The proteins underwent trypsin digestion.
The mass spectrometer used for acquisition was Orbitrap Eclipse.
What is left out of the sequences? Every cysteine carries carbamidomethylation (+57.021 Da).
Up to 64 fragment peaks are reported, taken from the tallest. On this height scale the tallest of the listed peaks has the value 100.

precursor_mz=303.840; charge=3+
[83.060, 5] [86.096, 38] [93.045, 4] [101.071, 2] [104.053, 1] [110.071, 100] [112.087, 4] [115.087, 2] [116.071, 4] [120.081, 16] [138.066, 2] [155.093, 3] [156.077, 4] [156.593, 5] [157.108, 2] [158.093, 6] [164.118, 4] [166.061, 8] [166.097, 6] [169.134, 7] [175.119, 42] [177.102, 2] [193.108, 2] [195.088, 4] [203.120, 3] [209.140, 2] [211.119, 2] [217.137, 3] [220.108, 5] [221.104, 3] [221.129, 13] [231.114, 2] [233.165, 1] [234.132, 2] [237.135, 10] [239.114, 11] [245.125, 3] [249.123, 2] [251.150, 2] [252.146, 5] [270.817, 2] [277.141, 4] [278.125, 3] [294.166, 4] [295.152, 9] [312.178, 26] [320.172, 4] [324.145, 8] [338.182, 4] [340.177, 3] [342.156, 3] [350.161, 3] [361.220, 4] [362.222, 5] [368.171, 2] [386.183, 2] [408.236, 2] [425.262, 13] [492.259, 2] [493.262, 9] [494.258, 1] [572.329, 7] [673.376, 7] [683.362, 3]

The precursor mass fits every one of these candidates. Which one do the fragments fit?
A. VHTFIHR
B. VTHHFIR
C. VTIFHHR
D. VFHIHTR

Answer A: VHTFIHR. Matched b and y fragment ions: 8 for A, 3 for B, 3 for C and 1 for D.

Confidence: 99%
Annotation:
86.096: imm L/I
110.071: imm H
112.087: imm R-NH3
120.081: imm F
156.593: y2²⁺
157.108: y1-H2O
158.093: y1-NH3
175.119: y1
209.140: a2
211.119: int(HT-CO)
221.104: int(HT-H2O)
221.129: int(TF-CO)
231.114: int(TF-H2O)
237.135: b2
239.114: int(HT)
249.123: int(TF)
251.150: int(IH)
270.817: y6³⁺
294.166: y2-H2O
295.152: y2-NH3
312.178: y2
320.172: b3-H2O
338.182: b3
368.171: int(HTF-H2O)
386.183: int(HTF)
408.236: y3-NH3
425.262: y3
572.329: y4
673.376: y5